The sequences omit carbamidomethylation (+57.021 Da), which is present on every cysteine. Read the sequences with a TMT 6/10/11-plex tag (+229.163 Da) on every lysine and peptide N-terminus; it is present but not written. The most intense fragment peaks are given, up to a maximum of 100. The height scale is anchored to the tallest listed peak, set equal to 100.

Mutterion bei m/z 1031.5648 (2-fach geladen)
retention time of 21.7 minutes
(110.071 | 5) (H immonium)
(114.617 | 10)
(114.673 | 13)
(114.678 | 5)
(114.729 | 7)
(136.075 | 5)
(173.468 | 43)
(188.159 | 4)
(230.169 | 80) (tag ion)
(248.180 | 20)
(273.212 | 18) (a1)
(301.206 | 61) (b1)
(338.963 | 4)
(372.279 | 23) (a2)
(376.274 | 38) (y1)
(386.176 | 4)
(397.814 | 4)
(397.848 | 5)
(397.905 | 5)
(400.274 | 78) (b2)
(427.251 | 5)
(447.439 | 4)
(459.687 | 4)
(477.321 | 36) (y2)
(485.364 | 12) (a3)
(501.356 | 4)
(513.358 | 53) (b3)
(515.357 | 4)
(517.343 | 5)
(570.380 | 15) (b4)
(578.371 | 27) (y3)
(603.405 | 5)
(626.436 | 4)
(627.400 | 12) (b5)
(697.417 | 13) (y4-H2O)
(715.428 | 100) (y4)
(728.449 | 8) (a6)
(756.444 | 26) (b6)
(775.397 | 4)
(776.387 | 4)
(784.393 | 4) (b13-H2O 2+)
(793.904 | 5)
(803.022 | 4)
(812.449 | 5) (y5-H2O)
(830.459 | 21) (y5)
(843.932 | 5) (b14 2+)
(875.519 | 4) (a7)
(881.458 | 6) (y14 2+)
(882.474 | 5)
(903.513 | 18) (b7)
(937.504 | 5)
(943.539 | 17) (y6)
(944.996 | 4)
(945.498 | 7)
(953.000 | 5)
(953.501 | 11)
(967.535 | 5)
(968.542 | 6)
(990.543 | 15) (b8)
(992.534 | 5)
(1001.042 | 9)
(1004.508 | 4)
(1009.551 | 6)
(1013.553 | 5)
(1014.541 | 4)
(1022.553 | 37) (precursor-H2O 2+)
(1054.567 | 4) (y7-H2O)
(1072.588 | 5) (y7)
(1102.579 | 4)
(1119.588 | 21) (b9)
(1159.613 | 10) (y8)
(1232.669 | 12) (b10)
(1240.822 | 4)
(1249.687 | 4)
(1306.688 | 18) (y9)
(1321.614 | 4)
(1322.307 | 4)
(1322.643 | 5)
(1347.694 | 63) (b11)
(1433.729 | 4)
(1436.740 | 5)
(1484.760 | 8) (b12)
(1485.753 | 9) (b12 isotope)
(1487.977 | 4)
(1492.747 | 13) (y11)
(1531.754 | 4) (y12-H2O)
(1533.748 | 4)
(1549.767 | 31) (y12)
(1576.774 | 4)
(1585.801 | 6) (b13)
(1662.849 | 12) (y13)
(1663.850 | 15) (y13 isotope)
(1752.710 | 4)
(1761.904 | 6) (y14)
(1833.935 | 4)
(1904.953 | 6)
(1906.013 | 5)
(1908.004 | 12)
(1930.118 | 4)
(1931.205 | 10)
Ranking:
1. AVIGGEFSEIDHTTK (confidence 99%)
Mods: only the fixed ones
Calculated mass: 2061.1148 Da
Bonds covered: 14 of 14
From protein: WSC domain-containing protein (CTHT_0037010, G0S7P0)
Position in protein: 93-107
Protein's organism: Chaetomium thermophilum
Observed mass: 2061.115 Da
Residues whose order the peaks leave open: none

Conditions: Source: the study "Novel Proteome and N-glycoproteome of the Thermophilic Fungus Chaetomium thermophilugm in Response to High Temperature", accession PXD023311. The sample material stems from Thermochaetoides thermophila. Sample conditions: strain: CGMCC 3.17990; material: mycelium; medium: CCM medium; time: 3 days growth; temperature: 30, 50 and 55 °C mixed in one TMT set; fraction: 12. Proteolytic enzyme: trypsin. Setup: Q Exactive Plus, HCD.